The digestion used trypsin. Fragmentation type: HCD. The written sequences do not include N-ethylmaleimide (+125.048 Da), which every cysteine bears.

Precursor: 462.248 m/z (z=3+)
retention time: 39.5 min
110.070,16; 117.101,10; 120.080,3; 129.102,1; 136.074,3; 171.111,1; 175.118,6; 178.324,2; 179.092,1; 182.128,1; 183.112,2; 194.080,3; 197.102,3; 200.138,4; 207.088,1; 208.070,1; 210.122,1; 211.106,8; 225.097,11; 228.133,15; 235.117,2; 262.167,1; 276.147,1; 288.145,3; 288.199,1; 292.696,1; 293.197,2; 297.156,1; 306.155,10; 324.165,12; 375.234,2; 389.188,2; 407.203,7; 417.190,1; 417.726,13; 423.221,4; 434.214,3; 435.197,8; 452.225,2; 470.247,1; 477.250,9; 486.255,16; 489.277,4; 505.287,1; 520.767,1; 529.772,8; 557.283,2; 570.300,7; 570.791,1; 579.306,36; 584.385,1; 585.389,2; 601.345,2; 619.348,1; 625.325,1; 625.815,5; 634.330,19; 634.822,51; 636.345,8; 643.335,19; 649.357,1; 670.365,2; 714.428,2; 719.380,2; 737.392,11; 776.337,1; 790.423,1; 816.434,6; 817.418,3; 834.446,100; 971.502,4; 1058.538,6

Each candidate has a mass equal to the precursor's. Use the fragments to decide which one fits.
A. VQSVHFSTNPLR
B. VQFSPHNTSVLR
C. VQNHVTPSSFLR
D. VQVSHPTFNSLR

Option D, VQVSHPTFNSLR.

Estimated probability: 99%
Assignments: 175.118 -> y_1 +R | 288.199 -> y_2 +L | 375.234 -> y_3 +S | 489.277 -> y_4 +N | 636.345 -> y_5 +F | 737.392 -> y_6 +T | 834.446 -> y_7 +P | 417.726 -> y_7(2+) | 971.502 -> y_8 +H | 486.255 -> y_8(2+) | 1058.538 -> y_9 +S | 529.772 -> y_9(2+) | 579.306 -> y_10(2+) +V | 643.335 -> y_11(2+) +Q | 228.133 -> b_2 +VQ | 276.147 -> b_5(2+) +VSH | 719.380 -> y_6-H2O | 816.434 -> y_7-H2O | 817.418 -> y_7-NH3 | 477.250 -> y_8-H2O(2+) | 520.767 -> y_9-H2O(2+) | 570.300 -> y_10-H2O(2+) | 570.791 -> y_10-NH3(2+) | 634.330 -> y_11-H2O(2+) | 634.822 -> y_11-NH3(2+) | 210.122 -> b_2-H2O | 211.106 -> b_2-NH3 | 200.138 -> a_2 | 197.102 -> internal SH-CO | 207.088 -> internal SH-H2O | 225.097 -> internal SH | 235.117 -> internal HP | 306.155 -> internal VSH-H2O | 324.165 -> internal VSH | 452.225 -> internal QVSH | 110.070 -> imm(H) | 120.080 -> imm(F)